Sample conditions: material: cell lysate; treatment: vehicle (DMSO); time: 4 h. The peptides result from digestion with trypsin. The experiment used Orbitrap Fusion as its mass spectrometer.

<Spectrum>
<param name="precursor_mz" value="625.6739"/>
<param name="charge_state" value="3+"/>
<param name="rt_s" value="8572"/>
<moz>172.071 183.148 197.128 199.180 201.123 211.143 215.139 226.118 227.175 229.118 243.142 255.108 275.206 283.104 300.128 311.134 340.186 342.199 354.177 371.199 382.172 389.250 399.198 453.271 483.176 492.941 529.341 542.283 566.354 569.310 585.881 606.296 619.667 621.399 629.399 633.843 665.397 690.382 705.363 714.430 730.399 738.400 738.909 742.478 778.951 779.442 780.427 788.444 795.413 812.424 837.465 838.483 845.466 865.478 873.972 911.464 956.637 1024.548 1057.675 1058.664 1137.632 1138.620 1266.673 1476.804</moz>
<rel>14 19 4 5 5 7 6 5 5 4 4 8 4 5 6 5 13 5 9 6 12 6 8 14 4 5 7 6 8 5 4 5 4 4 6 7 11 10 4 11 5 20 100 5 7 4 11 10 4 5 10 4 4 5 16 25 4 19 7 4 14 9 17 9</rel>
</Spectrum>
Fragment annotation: 172.071: internal GN, 183.148: internal PI-CO, 197.128: internal VP, 199.180: internal LL-CO, 211.143: internal PI, 227.175: internal LL, 275.206: y2, 283.104: b4-NH3, 300.128: b4, 340.186: internal PIE, 382.172: b5-NH3, 389.250: y3, 399.198: b5, 453.271: internal PIEL, 566.354: internal PIELL, 619.667: parent-H2O^3, 633.843: y10^2, 665.397: y5, 690.382: y11^2, 730.399: y12-NH3^2, 738.909: y12^2, 779.442: y13-H2O^2, 780.427: y6, 788.444: y13^2, 845.466: y14^2, 873.972: y15^2, 911.464: y7, 1024.548: y8, 1137.632: y9, 1266.673: y10, 1476.804: y12
Assignment: GAGNVPIELLMDYLNKK (confidence 0.99)
Mass error: +1.4 ppm
Cleavages seen: 13 of 16
From protein: HMGL-like protein (CLOSTASPAR_01051, C0CVP8)
Organism: [Clostridium] asparagiforme
Observed mass: 1874.000 Da